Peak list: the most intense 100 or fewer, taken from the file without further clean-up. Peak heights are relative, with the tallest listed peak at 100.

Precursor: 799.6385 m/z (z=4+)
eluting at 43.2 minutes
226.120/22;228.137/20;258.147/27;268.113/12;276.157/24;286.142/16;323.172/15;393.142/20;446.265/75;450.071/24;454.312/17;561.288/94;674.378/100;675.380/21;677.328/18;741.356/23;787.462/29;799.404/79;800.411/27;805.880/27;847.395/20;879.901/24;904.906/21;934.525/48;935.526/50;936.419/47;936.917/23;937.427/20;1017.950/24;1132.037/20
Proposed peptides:
- NLPPQALIEHHEEAEEM[Oxidation]GGYFIIN[Deamidated]GIEK | 0.85
- none of these | 0.15
PTMs: oxidation on M17 and deamidation on N24
Calculated monoisotopic mass: 3194.5230 Da
Share of listed intensity explained: 55%
Bond coverage: 7 of 27
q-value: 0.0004
Protein's organism: Homo sapiens
Precursor neutral mass: 3194.525 Da
Stretches of unproven order: N1-L2, P3-Y20, G25-I26, E27-K28
Assigned peaks:
226.120  internal-PQ
228.137  b2
258.147  y2-H2O
276.157  y2
286.142  internal-IN[Deamidated]G
323.172  internal-PPQ
446.265  y4
561.288  y5
674.378  y6
675.380  y6 isotope
787.462  y7
934.525  y8
935.526  y8 isotope

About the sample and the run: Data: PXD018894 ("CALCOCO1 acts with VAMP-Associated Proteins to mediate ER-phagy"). Sample origin: Homo sapiens. Conditions of this sample: strain: Flp-In T-REx HEK293; material: cell lysate; genotype: stable expression of EGFP-CALCOCO1; treatment: bait: EGFP-CALCOCO1; extract: GFP immunoprecipitate. Proteins were proteolysed with trypsin. Peptides were fragmented with HCD and the spectra were recorded on Q Exactive.